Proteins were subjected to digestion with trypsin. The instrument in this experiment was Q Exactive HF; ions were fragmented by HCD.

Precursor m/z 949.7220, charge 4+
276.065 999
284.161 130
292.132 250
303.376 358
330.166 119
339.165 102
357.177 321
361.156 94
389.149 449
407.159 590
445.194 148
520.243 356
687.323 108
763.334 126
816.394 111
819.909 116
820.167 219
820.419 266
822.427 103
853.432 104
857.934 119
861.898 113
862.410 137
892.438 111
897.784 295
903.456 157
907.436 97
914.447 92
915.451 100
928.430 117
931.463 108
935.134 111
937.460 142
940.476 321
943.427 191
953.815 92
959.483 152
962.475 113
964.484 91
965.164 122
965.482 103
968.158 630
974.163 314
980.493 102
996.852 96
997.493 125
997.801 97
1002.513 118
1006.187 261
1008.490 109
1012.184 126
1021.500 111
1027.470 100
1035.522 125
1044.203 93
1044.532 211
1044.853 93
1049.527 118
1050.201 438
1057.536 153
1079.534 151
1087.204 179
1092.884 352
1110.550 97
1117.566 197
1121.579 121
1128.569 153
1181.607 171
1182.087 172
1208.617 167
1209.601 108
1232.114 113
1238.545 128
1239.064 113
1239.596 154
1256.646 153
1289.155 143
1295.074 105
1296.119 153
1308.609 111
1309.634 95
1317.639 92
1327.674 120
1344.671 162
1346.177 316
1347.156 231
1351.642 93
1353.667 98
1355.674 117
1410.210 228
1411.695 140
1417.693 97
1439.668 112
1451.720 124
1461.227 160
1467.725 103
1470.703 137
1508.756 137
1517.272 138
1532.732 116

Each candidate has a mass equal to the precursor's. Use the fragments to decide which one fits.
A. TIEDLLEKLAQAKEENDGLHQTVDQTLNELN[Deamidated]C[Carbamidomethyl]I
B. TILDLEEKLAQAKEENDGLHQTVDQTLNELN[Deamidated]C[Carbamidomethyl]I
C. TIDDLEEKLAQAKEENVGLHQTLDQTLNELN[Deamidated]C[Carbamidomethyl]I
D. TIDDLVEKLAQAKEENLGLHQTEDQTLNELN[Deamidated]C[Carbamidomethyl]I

C

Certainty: good, 95%
Explained peaks:
292.132 y2
330.166 b3
357.177 internal LDQ
389.149 y3-H2O
407.159 y3
445.194 b4
520.243 y4
687.323 b6
763.334 y6
897.784 b24+++
914.447 b16++
940.476 b25+++
974.163 b26+++
1057.536 b9
1092.884 b29+++
1110.550 b10-H2O
1117.566 b20++
1128.569 b10
1181.607 b21++
1232.114 b22++
1239.596 b11-NH3
1256.646 b11
1327.674 b12
1346.177 b24++
1410.210 b25++
1417.693 y25-H2O++
1451.720 b26-H2O++
1508.756 b27-NH3++
1517.272 b27++